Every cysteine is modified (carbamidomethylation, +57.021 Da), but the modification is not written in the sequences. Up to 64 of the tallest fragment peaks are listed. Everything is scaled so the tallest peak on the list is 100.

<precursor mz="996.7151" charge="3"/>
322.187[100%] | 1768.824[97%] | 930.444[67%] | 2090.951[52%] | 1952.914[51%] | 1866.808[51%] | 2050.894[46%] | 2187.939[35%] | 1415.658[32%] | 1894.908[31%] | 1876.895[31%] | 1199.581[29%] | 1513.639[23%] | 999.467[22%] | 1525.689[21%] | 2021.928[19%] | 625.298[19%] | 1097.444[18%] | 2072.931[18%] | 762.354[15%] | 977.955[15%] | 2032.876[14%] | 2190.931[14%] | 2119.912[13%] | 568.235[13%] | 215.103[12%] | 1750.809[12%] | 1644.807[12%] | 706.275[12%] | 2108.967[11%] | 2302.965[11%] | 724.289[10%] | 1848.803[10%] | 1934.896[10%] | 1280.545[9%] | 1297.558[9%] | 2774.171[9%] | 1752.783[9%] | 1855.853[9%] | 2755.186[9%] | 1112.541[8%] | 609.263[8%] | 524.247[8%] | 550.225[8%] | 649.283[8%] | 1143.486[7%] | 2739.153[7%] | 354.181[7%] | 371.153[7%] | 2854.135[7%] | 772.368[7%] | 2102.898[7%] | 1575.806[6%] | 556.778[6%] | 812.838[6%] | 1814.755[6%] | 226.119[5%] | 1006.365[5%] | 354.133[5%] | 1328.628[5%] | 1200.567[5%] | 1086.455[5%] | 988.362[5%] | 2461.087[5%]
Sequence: VDSS(ph)TNSS(ph)PSPQQSESLS(ph)PAHTSDFR
ID confidence: 50%
Close rivals: VDSSTNS(ph)S(ph)PSPQQSESLS(ph)PAHTSDFR (25%); VDSS(ph)T(ph)NSSPSPQQSESLS(ph)PAHTSDFR (5%)
The peaks do not settle the modification site.
Measured neutral mass: 2987.123 Da
Annotated peaks under the best match:
322.187[100%] <y2> | 1768.824[97%] <y16-H3PO4> | 930.444[67%] <y8> | 2090.951[52%] <n/a> | 1952.914[51%] <y18-H3PO4> | 1866.808[51%] <y16> | 2050.894[46%] <y18> | 2187.939[35%] <n/a> | 1415.658[32%] <y13-H3PO4> | 1894.908[31%] <n/a> | 1876.895[31%] <n/a> | 1199.581[29%] <y11-H3PO4> | 1513.639[23%] <y13> | 999.467[22%] <y9-H3PO4> | 1525.689[21%] <n/a> | 2021.928[19%] <n/a> | 625.298[19%] <y5> | 1097.444[18%] <y9> | 2072.931[18%] <n/a> | 762.354[15%] <y6> | 977.955[15%] <n/a> | 2032.876[14%] <y18-H2O> | 2190.931[14%] <n/a> | 2119.912[13%] <y19-H3PO4> | 568.235[13%] <n/a> | 215.103[12%] <b2> | 1750.809[12%] <n/a> | 1644.807[12%] <n/a> | 706.275[12%] <n/a> | 2108.967[11%] <n/a> | 2302.965[11%] <n/a> | 724.289[10%] <n/a> | 1848.803[10%] <y16-H2O> | 1934.896[10%] <n/a> | 1280.545[9%] <y11-NH3> | 1297.558[9%] <y11> | 2774.171[9%] <n/a> | 1752.783[9%] <n/a> | 1855.853[9%] <y17-H3PO4> | 2755.186[9%] <n/a> | 1112.541[8%] <y10-H3PO4> | 609.263[8%] <int(PAHTSD)> | 524.247[8%] <y4> | 550.225[8%] <n/a> | 649.283[8%] <y11(2+)> | 1143.486[7%] <n/a> | 2739.153[7%] <n/a> | 354.181[7%] <int(PQQ)> | 371.153[7%] <b4-H3PO4> | 2854.135[7%] <n/a> | 772.368[7%] <y14-H3PO4(2+)> | 2102.898[7%] <n/a> | 1575.806[6%] <n/a> | 556.778[6%] <y10-H3PO4(2+)> | 812.838[6%] <y14-NH3(2+)> | 1814.755[6%] <n/a> | 226.119[5%] <int(PQ)> | 1006.365[5%] <n/a> | 354.133[5%] <n/a> | 1328.628[5%] <y12-H3PO4> | 1200.567[5%] <n/a> | 1086.455[5%] <n/a> | 988.362[5%] <n/a> | 2461.087[5%] <n/a>

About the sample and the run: The sample under study is from Homo sapiens. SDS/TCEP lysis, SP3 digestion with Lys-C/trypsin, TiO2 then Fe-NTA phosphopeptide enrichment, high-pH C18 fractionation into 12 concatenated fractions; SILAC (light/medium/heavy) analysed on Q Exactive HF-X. Digestion: trypsin. Spectra were acquired on Q Exactive HF-X. Processing: isotope clusters collapsed and converted to charge 1; other peaks left as measured.